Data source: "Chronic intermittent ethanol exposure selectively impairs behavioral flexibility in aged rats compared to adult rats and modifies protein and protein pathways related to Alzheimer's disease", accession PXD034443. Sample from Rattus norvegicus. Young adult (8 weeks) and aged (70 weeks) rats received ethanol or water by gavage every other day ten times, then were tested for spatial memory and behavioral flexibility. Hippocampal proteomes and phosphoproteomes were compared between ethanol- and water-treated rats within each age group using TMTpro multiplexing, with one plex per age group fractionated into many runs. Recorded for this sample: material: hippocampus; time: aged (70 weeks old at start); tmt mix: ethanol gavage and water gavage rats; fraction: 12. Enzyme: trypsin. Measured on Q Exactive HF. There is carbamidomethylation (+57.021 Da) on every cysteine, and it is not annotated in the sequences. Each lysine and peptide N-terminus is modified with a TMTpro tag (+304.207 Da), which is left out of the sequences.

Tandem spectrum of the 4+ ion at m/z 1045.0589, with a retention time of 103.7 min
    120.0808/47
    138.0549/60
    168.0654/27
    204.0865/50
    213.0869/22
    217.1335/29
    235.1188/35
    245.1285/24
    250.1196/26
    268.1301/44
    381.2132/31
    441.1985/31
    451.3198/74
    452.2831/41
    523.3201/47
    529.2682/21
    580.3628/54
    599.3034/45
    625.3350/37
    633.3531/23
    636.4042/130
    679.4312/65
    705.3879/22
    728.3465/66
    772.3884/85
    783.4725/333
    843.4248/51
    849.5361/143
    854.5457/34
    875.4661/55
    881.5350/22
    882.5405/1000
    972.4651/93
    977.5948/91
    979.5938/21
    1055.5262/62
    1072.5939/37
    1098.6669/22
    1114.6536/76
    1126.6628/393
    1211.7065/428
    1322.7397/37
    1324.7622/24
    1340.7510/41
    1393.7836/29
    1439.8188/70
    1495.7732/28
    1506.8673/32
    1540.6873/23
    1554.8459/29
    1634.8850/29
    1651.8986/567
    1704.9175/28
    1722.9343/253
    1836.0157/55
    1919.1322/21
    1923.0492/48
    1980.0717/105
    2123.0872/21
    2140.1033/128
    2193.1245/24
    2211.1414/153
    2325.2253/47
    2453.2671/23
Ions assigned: y1 +K = 451.3198, y2 +E = 580.3628, y3 +V = 679.4312, y5 +GL = 849.5361, y6 +Q = 977.5948, y7 +H = 1114.6536, y8 +P = 1211.7065, y9 +E = 1340.7510, y10 +V = 1439.8188, y11 +D = 1554.8459, y12 +P = 1651.8986, y13 +A = 1722.9343, y14 +L = 1836.0157, y15 +S = 1923.0492, y16 +G = 1980.0717, y17 +C = 2140.1033, y18 +A = 2211.1414, y20 +EI = 2453.2671, b1 +F = 452.2831, b2 +A = 523.3201, b3 +L = 636.4042, b4 +F = 783.4725, b5 +V = 882.5405, b6 +P = 979.5938, b7 +F = 1126.6628, b9 +PT = 1324.7622, y9-H2O = 1322.7397, y12-NH3 = 1634.8850, y13-H2O = 1704.9175, y17-NH3 = 2123.0872, y18-H2O = 2193.1245, b10-H2O = 1393.7836, b11-H2O = 1506.8673, a5 = 854.5457, a7 = 1098.6669, int PD = 213.0869, int PF-CO = 217.1335, int PH = 235.1188, int PF = 245.1285, int PDVE = 441.1985, int PTSLEA = 599.3034, imm. F = 120.0808
Suggested sequence: FALFVPFPTSLEAEIACGSLAPDVEPHQGLVEK
P(correct): 0.99
Not ruled out: none in contention
Mods: only the fixed ones
Elemental formula: C180[13C]14H300N40[15N]4O55S
Error: -0.9 ppm
Bond coverage: 26 of 32
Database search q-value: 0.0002
Source protein: L antigen family member 3 (Lage3, A6KRQ5)
Position in protein: 68-100
Residues the ladder does not order: P8-T9, S10-A13, E14-I15, G29-L30